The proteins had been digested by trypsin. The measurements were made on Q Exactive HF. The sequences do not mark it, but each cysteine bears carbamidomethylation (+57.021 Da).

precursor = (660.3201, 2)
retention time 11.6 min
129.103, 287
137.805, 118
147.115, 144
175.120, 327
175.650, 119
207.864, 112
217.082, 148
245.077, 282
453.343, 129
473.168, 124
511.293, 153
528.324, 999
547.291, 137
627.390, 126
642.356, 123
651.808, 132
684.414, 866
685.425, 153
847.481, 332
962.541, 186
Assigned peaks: 175.120 y1, 528.324 y4, 627.390 y5, 684.414 y6, 847.481 y7, 245.077 b2, 473.168 b4, 511.293 y4-NH3, 217.082 a2, 651.808 p-NH3++
Match: DENNYGVPQKR, near certain, 99%
PTMs: none
Calculated monoisotopic mass: 1318.6266 Da
Precursor error: -0.7 ppm
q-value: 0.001